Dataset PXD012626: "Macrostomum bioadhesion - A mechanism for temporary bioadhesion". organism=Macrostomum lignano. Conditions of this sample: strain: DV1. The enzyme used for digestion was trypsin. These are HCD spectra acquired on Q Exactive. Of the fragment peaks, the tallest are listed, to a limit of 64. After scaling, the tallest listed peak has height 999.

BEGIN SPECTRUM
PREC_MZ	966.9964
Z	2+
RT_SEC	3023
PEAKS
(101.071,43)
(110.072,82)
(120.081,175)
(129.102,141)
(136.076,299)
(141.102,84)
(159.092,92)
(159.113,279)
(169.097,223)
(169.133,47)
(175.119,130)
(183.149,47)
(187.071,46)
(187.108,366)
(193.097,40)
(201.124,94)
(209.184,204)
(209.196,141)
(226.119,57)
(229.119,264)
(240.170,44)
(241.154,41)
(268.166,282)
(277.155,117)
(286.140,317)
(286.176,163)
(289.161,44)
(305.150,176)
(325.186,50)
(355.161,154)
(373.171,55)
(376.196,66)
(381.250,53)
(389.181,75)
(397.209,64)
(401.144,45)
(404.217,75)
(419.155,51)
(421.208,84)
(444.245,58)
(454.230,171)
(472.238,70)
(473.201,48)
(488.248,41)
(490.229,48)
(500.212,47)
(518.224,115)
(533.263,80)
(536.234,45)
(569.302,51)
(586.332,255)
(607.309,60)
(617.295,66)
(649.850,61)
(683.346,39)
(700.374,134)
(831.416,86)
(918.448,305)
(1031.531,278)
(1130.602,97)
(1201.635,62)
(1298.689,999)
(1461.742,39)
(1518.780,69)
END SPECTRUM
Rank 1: SVVEGYPAVLSMNPLSNR [firm]
Modifications: none
Elemental formula: C84H137N23O27S
Calculated mass: 1931.9775 Da
Precursor mass error: +0.4 ppm
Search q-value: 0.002
Termini: one end was not made by the enzyme
Peak annotations: 136.076 -> imm Y, 159.113 -> a2, 169.097 -> b2-H2O, 175.119 -> y1, 187.071 -> internal-EG, 187.108 -> b2, 201.124 -> internal-LS, 229.119 -> internal-VE, 268.166 -> b3-H2O, 286.140 -> internal-VEG, 286.176 -> b3, 289.161 -> y2, 325.186 -> internal-NPL, 376.196 -> y3, 381.250 -> internal-PAVL, 389.181 -> internal-GYPA, 397.209 -> b4-H2O, 444.245 -> a5, 454.230 -> b5-H2O, 472.238 -> b5, 569.302 -> y5-NH3, 586.332 -> y5, 617.295 -> b6-H2O, 649.850 -> y12++, 683.346 -> y6-NH3, 700.374 -> y6, 831.416 -> y7, 918.448 -> y8, 1031.531 -> y9, 1130.602 -> y10, 1201.635 -> y11, 1298.689 -> y12, 1461.742 -> y13, 1518.780 -> y14